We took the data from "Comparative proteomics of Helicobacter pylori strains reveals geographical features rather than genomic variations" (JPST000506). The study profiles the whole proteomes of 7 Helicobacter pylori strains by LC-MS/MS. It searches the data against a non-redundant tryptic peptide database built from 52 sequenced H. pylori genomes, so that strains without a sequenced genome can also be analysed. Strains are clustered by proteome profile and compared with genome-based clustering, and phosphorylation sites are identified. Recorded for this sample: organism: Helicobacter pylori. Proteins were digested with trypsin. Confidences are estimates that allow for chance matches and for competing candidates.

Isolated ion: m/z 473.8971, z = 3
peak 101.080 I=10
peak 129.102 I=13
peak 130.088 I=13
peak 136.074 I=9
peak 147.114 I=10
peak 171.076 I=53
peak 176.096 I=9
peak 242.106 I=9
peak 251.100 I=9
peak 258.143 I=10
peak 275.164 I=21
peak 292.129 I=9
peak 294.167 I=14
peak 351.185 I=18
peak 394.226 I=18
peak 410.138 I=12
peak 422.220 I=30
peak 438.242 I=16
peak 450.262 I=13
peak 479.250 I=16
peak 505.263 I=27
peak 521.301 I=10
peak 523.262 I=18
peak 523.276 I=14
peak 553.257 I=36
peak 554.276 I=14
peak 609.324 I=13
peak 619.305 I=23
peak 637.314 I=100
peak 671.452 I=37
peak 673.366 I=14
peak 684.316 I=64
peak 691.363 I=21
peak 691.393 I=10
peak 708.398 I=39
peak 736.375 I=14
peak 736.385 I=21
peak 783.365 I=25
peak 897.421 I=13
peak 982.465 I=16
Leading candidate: RHGATNVMDYQK
Match confidence: 99%
Competing matches: -
Mods: none; Chemical formula: C59H94N20O19S; Mass error: -2.1 ppm; Explained intensity: 70%; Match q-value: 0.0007; Species: Helicobacter pylori; Measured neutral mass: 1418.669 Da; Order taken from the database: R1-H2
Assignments: 147.11 (y(1)), 275.16 (y(2)), 438.24 (y(3)), 553.26 (y(4)), 684.32 (y(5)), 783.37 (y(6)), 897.42 (y(7)), 294.17 (b(2)), 351.19 (b(3)), 176.10 (b(3) 2+), 422.22 (b(4)), 523.28 (b(5)), 637.31 (b(6)), 736.39 (b(7)), 982.47 (b(9)), 129.10 (y(1)-H2O), 130.09 (y(1)-NH3), 258.14 (y(2)-NH3), 505.26 (b(5)-H2O), 619.31 (b(6)-H2O), 394.23 (a(4)), 609.32 (a(6)), 708.40 (a(7)), 292.13 (int. YQ), 410.14 (int. MDY), 136.07 (immonium Y)